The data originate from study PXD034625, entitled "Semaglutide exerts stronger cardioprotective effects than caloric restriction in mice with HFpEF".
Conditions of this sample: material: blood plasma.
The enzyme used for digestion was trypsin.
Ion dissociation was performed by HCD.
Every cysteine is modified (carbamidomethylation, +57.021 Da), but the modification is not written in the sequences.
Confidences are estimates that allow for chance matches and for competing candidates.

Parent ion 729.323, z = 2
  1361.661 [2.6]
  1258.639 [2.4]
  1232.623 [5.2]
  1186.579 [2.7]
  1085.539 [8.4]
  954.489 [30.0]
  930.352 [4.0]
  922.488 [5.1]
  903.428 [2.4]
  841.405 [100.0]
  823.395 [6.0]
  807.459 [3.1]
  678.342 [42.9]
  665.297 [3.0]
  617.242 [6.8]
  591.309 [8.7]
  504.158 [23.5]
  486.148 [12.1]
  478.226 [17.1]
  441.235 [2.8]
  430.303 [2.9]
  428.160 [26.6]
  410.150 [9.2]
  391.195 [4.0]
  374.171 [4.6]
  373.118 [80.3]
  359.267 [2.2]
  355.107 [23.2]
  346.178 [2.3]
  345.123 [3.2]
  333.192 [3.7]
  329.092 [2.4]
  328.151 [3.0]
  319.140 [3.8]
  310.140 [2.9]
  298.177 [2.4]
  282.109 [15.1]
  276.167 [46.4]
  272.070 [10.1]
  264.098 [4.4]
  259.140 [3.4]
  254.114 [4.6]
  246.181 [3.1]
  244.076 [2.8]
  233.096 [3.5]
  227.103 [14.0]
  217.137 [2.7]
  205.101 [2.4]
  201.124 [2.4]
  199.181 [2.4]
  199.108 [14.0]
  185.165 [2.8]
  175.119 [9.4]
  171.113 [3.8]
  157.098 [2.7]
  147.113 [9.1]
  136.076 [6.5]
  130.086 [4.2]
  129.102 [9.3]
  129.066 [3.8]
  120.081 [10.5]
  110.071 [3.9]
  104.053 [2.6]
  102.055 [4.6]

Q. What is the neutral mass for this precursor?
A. 1456.631 Da. Working: subtract the proton mass 1.00728 from the m/z, then multiply by 2.

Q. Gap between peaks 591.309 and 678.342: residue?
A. That is a gap of 87.033, so it matches serine (S) (residue mass 87.032).

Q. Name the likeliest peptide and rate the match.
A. (pyro)-QCTMIYSISDTR (confidence 0.99)

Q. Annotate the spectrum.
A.
ion	m/z
immonium M	104.053
immonium Y	136.076
y1+	175.119
internal-SI	201.124
internal-TM-CO	205.101
internal-TM	233.096
a2+	244.076
y2-NH3+	259.140
b2+	272.070
y2+	276.167
a3+	345.123
internal-TMI	346.178
b3-H2O+	355.107
b3+	373.118
y3-NH3+	374.171
y3+	391.195
y4+	478.226
b4-H2O+	486.148
b4+	504.158
y5+	591.309
b5+	617.242
y11-NH3++	665.297
y6+	678.342
y7-H2O+	823.395
y7+	841.405
y8+	954.489
y9+	1085.539
y10+	1186.579

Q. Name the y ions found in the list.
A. y1, y2, y3, y4, y5, y6, y7, y8, y9 and y10.

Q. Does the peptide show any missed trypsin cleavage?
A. Zero.

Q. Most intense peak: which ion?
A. m/z 841.405: y7+, the last 7 residues (YSISDTR), charge 1+.

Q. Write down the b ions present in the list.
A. b2, b3, b4 and b5.